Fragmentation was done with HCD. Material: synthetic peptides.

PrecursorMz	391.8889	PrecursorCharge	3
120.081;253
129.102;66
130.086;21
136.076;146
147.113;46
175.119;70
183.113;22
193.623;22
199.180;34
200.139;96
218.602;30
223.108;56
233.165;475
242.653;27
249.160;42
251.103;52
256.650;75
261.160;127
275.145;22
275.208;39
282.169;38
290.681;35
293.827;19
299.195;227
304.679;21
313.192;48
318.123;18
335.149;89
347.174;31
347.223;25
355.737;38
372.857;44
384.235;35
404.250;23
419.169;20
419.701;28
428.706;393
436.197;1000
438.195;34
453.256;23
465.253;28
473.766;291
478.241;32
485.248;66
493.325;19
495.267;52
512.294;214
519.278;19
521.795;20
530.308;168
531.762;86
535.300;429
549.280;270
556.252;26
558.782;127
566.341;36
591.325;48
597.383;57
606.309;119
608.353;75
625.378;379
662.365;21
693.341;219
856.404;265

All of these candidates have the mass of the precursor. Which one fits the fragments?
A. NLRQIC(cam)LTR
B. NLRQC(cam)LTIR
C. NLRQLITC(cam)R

NLRQLITC(cam)R, listed as C. Matching b and y ions: 11 for A, 7 for B and 14 for C.

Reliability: high, 99%
What each peak is: y1 175.12, y2 335.15, y3 436.20, y3²⁺ 218.60, y4 549.28, y4²⁺ 275.15, y5 662.37, y7²⁺ 473.77, y8²⁺ 530.31, b3 384.24, b4 512.29, b4²⁺ 256.65, b5 625.38, b5²⁺ 313.19, y2-NH3 318.12, y3-NH3 419.17, y7-NH3²⁺ 465.25, y8-NH3²⁺ 521.80, b4-NH3 495.27, b5-NH3 608.35, b5-NH3²⁺ 304.68, a2 200.14, a5 597.38